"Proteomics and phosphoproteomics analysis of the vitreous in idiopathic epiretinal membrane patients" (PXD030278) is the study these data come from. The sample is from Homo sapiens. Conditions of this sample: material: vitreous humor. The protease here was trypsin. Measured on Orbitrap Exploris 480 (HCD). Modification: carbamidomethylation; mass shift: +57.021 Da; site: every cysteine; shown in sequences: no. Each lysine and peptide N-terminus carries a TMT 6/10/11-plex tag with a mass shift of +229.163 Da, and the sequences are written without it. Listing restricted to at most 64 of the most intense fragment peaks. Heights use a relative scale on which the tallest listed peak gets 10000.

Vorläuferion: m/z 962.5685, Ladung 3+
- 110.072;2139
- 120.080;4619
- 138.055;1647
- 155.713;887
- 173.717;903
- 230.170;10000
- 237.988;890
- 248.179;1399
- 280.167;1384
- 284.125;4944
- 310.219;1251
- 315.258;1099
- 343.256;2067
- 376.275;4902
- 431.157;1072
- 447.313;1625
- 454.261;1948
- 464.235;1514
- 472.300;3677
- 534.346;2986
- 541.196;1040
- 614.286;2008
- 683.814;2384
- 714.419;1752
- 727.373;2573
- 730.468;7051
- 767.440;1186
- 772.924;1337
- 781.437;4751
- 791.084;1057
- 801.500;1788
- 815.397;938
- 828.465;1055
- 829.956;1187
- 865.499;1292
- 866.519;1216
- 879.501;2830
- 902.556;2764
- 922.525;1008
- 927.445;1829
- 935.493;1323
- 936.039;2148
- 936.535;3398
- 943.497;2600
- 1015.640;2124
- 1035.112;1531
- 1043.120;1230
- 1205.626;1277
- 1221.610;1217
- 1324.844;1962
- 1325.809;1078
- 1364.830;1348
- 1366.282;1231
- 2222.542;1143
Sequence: LEIENDGGFKPVIITAPVSAK, probability 99%
Mods: only the fixed ones | Calculated mass: 2884.6882 Da | Error: -1.6 ppm | Intensity explained: 60% | Source protein: Cell adhesion molecule-related/down-regulated by oncogenes (CDON, Q4KMG0) | Residues: 395-415 | Taxon: Homo sapiens | Measured neutral mass: 2884.684 Da | Order not fixed by the main ion series: I3-E4, G7-K10, P17-V18
Matched peaks: 376.275 y1 | 447.313 y2 | 534.346 y3 | 730.468 y5 | 801.500 y6 | 902.556 y7 | 1015.640 y8 | 1324.844 y11 | 343.256 b1 | 472.300 b2 | 714.419 b4 | 828.465 b5 | 943.497 b6 | 781.437 b10(2+) | 829.956 b11(2+) | 879.501 b12(2+) | 936.039 b13(2+) | 1043.120 b15(2+) | 772.924 b10-NH3(2+) | 315.258 a1 | 120.080 imm F | 230.170 tag ion | 936.535 b13(2+) M+1